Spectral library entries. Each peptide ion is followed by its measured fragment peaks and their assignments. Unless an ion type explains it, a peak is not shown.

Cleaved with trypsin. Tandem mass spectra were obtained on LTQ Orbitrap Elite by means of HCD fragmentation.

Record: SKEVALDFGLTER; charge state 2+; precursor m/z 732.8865
120.08 : 8 = F immonium, 171.11 : 4 = internal-VA, 175.12 : 16 = y1
198.12 : 8 = b2-H2O, 199.11 : 3 = b2-NH3, 216.13 : 42 = b2
300.15 : 5 = internal-EVA, 327.17 : 13 = b3-H2O, 345.18 : 36 = b3
405.21 : 19 = y3, 416.25 : 5 = a4, 444.25 : 20 = b4
515.28 : 13 = b5, 518.30 : 5 = y4, 575.32 : 13 = y5
628.37 : 10 = b6, 689.38 : 7 = y12 2+, 722.38 : 47 = y6
743.39 : 8 = b7, 837.41 : 48 = y7, 950.50 : 58 = y8
1021.53 : 100 = y9, 1120.60 : 59 = y10, 1231.64 : 8 = y11-H2O
1232.62 : 5 = y11-NH3, 1249.64 : 72 = y11
Reliability: confident, 99%

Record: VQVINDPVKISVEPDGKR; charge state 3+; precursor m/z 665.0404
175.12 : 16 = y1, 211.11 : 17 = b2-NH3, 228.13 : 69 = b2
312.15 : 11 = internal-DPV, 327.13 : 21 = internal-NDP, 572.32 : 26 = y5
662.89 : 36 = y12 2+, 701.36 : 13 = y6, 777.41 : 22 = y14 2+
800.43 : 13 = y7, 833.96 : 44 = y15 2+, 883.50 : 100 = y16 2+
887.46 : 22 = y8, 1000.55 : 24 = y9
Reliability: confident, 99%

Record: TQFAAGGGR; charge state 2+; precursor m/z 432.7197
120.08 : 15 = F immonium, 175.12 : 18 = y1, 212.10 : 7 = b2-H2O
230.11 : 45 = b2, 346.19 : 16 = y4, 377.18 : 6 = b3
417.22 : 26 = y5, 488.26 : 38 = y6, 635.33 : 100 = y7
746.36 : 5 = y8-NH3
Reliability: confident, 99%